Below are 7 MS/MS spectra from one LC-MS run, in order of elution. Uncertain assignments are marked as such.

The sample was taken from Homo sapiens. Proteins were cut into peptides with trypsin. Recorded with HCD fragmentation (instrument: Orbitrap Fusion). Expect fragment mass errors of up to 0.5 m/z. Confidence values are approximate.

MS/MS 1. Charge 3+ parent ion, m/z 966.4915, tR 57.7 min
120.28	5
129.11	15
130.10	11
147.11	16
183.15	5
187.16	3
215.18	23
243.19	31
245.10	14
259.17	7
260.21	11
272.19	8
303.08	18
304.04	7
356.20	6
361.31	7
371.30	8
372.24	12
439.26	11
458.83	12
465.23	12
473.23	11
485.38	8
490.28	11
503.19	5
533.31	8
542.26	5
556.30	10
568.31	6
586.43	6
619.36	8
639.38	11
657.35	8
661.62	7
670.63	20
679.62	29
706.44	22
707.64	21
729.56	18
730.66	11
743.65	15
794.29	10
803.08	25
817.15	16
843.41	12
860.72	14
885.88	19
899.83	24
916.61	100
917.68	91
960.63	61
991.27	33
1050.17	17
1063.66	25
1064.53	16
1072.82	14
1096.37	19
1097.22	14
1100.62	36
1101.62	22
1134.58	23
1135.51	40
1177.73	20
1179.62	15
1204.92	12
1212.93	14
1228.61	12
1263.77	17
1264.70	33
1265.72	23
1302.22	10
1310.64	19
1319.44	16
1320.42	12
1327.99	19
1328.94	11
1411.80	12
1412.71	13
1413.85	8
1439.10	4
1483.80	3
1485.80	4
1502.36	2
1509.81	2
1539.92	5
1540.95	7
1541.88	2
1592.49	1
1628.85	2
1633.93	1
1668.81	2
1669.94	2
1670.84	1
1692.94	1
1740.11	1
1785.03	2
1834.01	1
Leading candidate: LEETLTREQKEGAFSNFPISEETIK selected as M+1
Reliability: high
PTMs: none
Matched peaks: y1 147.11, y2 260.21, y3 361.31, y4 490.28, y5 619.36, y6 706.44, y8 916.61, y8 2+ 458.83, y9 1063.66, y10 1177.73, y11 1264.70, y12 1411.80, y14 1539.92, y15 1668.81, y21 2+ 1212.93, y23 2+ 1327.99, y23 3+ 885.88, b2 243.19, b3 372.24, b4 473.23, b5 586.43, b7 843.41, b9 1100.62, b10 1228.61, b13 1485.80, b13 2+ 743.65, b14 2+ 817.15, b15 2+ 860.72, b16 1834.01, b17 2+ 991.27, b19 2+ 1096.37, b23 2+ 1319.44, y1-H2O 129.11, a2 215.18, prec-H2O 3+ 960.63, Imm-F 120.28, y9 M+1 1064.53, b9 M+1 1101.62, y11 M+1 1265.72, y15 M+1 1669.94

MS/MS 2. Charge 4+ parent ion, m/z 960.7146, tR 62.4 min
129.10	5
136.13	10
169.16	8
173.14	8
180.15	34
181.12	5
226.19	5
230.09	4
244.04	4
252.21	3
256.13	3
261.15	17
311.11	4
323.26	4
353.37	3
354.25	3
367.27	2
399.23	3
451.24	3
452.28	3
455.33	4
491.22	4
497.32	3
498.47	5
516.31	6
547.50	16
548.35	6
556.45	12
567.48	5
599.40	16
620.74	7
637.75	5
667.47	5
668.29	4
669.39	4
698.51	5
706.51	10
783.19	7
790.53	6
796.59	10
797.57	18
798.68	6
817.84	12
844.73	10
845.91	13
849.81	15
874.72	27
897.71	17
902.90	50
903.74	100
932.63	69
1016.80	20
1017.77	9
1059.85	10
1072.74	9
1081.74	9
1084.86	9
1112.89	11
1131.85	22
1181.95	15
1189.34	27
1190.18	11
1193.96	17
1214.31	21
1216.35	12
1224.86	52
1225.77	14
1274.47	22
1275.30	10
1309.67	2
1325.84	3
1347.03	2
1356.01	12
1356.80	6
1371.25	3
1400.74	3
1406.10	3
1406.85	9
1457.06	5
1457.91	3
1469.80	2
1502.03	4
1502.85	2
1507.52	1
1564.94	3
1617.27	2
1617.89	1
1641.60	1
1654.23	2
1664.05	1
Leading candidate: LM(ox)PSAPVNTTTYVADTESEQADTWDLSERPKEIK selected as M+1
Reliability: fairly high
Next best: LM(ox)PSAPVNTTTYVADTESEQ(deam)ADTWDLSERPKEIK (very low)
The extra dalton could be deamidation or an isotope peak.
PTMs: oxidation on M2
Matched peaks, taking the likeliest candidate: y11 1400.74, y14 2+ 844.73, y17 2+ 1016.80, y19 2+ 1131.85, y20 2+ 1189.34, y21 2+ 1224.86, y22 3+ 849.81, y23 2+ 1356.01, y24 2+ 1406.10, b2 261.15, b5 516.31, y1-H2O 129.10, y32 3+ or b32 3+ 1193.96, y22 2+ or b12-H2O 1274.47, Imm-Y 136.13

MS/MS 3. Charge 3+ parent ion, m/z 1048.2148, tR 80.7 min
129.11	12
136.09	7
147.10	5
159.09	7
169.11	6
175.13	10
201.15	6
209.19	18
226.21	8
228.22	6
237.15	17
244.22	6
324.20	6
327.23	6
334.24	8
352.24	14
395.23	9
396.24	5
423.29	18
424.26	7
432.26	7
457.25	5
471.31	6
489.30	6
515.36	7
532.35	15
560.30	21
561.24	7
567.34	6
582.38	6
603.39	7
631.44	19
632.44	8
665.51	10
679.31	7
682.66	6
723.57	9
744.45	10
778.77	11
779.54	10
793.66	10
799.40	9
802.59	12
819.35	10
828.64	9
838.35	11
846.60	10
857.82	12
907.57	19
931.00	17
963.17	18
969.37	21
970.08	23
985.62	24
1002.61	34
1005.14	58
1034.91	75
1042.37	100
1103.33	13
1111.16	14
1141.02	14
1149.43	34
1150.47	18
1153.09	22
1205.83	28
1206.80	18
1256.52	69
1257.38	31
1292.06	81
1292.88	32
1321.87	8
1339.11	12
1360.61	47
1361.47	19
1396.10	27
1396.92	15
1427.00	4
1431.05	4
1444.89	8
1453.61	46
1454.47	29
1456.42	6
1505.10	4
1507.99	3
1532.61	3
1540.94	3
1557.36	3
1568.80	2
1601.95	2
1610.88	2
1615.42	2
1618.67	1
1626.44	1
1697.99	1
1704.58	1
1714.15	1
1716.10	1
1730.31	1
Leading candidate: HVDAHATLNDGVVVQVMGLLSNNNQ(deam)ALRR
Reliability: very low
Next best: HVDAHATLNDGVVVQVMGLLSNNN(deam)QALRR (very low); HVDAHATLNDGVVVQVMGLLSNN(deam)NQALRR (very low); HVDAHATLNDGVVVQVMGLLSN(deam)NNQALRR (very low)
The fragments leave the site open.
Matched peaks, taking the likeliest candidate: y1 175.13, y4 515.36, y13 2+ 744.45, y19 2+ 1034.91, y21 2+ 1149.43, y23 2+ 1256.52, y23 3+ 838.35, y24 2+ 1292.06, y25 2+ 1360.61, y27 2+ 1453.61, y28 3+ 1002.61, b2 237.15, b3 352.24, b4 423.29, b5 560.30, b6 631.44, b13 2+ 665.51, b15 2+ 778.77, b16 2+ 828.64, y14-H2O 1568.80, y27-H2O 2+ 1444.89, b3-H2O 334.24, a2 209.19, a3 324.20, a4 395.23, a5 532.35, a6 603.39, y16 2+ or y25 3+ 907.57, prec-H2O 3+ 1042.37, b4 M+1 424.26, b5 M+1 561.24, b6 M+1 632.44

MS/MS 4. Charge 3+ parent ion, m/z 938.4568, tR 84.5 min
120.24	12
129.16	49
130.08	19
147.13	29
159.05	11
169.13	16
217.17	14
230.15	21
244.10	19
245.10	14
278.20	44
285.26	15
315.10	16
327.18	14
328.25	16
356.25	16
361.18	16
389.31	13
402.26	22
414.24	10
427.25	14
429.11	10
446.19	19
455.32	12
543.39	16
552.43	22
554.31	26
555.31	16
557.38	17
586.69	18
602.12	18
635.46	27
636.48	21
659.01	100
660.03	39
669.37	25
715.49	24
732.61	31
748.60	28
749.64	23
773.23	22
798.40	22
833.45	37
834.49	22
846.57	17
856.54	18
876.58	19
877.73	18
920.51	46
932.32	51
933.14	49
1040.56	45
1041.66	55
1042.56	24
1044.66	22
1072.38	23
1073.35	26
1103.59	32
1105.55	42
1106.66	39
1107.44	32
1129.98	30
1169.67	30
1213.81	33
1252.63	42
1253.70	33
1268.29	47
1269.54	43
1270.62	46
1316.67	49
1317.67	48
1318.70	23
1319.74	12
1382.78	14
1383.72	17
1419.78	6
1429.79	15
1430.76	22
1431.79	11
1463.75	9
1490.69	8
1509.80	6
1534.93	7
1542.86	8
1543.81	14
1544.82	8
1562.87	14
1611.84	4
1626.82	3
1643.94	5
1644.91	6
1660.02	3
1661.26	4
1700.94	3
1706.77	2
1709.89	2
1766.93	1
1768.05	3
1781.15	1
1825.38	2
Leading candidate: NEAN(deam)GRETTEVDLLTKELEDFEMK selected as M+1
Reliability: medium
Next best: NEANGRETTEVDLLTKELEDFEMK selected as M+2 (very low)
The extra dalton could be deamidation or an isotope peak.
Matched peaks, taking the likeliest candidate: y1 147.13, y2 278.20, y4 554.31, y5 669.37, y6 798.40, y8 1040.56, y10 2+ 635.46, y11 1382.78, y12 2+ 748.60, y14 1709.89, y21 3+ 833.45, b2 244.10, b3 315.10, b10 1103.59, b10 2+ 552.43, b11 2+ 602.12, b13 1430.76, b14 1543.81, b15 1644.91, b20 2+ 1129.98, b22 2+ 1268.29, y1-H2O 129.16, y3-H2O 389.31, y10-NH3 1252.63, y14-H2O 2+ 846.57, b15-H2O 1626.82, a4 402.26, prec-H2O 3+ 932.32, Imm-F 120.24, y10-NH3 M+1 1253.70, b13 M+1 1431.79, b14 M+1 1544.82

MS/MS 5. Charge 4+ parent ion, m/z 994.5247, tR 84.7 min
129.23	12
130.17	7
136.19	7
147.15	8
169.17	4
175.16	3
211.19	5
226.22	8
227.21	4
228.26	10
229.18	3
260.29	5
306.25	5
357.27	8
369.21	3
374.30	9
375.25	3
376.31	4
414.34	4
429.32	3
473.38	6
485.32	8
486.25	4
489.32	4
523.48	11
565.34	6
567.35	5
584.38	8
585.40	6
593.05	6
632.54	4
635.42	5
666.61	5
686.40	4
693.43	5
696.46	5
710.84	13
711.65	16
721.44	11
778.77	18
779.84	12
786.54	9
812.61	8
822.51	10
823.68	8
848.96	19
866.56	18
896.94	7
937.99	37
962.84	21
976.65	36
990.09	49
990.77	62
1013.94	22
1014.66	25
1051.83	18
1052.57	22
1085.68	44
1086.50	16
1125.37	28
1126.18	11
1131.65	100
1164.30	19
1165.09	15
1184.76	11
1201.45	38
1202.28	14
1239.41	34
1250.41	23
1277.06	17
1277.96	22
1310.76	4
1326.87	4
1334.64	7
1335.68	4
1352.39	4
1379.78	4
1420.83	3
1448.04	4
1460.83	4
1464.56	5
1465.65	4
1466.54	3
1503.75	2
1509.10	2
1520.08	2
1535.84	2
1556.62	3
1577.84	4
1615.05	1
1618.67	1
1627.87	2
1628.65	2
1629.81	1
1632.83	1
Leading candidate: VQEQVHTLLSQDQAQAARLPPQDFLDRLSSLDNLK selected as M+1
Reliability: fairly high
PTMs: none
Matched peaks: y1 147.15, y2 260.29, y3 374.30, y4 489.32, y9 2+ 523.48, y12 1420.83, y12 2+ 710.84, y13 1535.84, y23 3+ 866.56, y26 3+ 976.65, y27 3+ 1013.94, y28 3+ 1051.83, y29 3+ 1085.68, y31 3+ 1164.30, b2 228.26, b3 357.27, b4 485.32, b6 721.44, b7 822.51, b11 2+ 632.54, b14 1577.84, b23 2+ 1277.96, b32 3+ 1201.45, b33 3+ 1239.41, y1-H2O 129.23, b2-NH3 211.19, b5-NH3 567.35, b5 or y5-H2O 584.38, prec-H2O 4+ 990.09

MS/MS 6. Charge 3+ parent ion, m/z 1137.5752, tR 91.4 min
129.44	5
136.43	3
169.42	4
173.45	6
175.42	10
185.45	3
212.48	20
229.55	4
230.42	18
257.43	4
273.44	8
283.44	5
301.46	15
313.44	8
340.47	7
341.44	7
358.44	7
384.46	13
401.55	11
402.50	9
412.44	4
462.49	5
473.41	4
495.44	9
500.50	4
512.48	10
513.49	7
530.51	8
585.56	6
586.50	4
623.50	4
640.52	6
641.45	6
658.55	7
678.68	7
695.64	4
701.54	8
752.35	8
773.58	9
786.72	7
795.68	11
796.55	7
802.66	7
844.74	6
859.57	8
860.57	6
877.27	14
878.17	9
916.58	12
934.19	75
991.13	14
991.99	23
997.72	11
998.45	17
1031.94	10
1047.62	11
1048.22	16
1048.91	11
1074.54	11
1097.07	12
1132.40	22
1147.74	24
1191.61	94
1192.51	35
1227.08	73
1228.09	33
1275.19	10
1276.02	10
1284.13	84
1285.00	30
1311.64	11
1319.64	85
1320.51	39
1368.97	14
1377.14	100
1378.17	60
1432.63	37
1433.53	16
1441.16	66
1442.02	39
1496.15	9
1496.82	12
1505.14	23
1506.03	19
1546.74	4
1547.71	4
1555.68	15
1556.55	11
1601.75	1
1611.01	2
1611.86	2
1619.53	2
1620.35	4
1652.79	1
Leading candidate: ATGATQQDANASSLLDIYSFWLN(deam)RSAKVPER
Reliability: fairly high
PTMs: deamidation on N23 | Mass error: +4.0 ppm
Matched peaks: y12 2+ 752.35, y15 2+ 934.19, y16 2+ 991.99, y17 2+ 1048.22, y20 2+ 1191.61, y21 2+ 1227.08, y22 2+ 1284.13, y23 2+ 1319.64, y24 2+ 1377.14, y25 2+ 1441.16, y26 2+ 1505.14, y27 2+ 1555.68, y22-H2O 2+ 1275.19, y27-H2O 2+ 1546.74

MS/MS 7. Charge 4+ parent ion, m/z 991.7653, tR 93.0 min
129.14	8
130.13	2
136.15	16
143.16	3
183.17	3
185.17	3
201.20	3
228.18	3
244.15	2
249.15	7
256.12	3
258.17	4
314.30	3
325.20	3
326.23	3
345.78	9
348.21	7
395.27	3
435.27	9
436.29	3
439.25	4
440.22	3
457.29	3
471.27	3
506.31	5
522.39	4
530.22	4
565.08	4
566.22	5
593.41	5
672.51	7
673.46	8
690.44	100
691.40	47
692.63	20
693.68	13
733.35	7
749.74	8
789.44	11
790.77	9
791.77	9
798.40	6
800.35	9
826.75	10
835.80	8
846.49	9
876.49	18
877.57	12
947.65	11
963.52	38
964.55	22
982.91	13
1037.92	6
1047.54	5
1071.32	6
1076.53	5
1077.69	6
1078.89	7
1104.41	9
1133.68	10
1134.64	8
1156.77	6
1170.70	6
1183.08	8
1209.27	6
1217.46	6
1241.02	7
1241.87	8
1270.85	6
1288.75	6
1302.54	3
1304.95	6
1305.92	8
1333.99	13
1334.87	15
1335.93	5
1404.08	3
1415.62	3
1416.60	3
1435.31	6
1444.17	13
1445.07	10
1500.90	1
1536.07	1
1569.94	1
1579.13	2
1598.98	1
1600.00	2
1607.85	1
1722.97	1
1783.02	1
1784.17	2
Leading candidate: TM(ox)VSLGVKNPLLDLTALEDKPLDEGYGISSVPSASNSK selected as M+2
Reliability: medium
Next best: TM(ox)VSLGVKN(deam)PLLDLTALEDKPLDEGYGISSVPSASNSK selected as M+1 (very low)
The extra dalton could be deamidation or an isotope peak.
Matched peaks, taking the likeliest candidate: y5 506.31, y6 593.41, y7 690.44, y7 2+ 345.78, y8 789.44, y8 2+ 395.27, y9 876.49, y10 963.52, y11 1076.53, y12 1133.68, b2 249.15, b10 2+ 522.39, b11 1156.77, b14 2+ 749.74, b15 1598.98, b15 2+ 800.35, b16 2+ 835.80, b17 1783.02, b25 2+ 1333.99, b27 2+ 1444.17, y1-H2O 129.14, y7-NH3 673.46, b5-H2O 530.22, b18-H2O 2+ 947.65, a12 1241.87, y4 or b4 435.27, Imm-Y 136.15, y7 M+1 691.40, y9 M+1 877.57, y10 M+1 964.55, y12 M+1 1134.64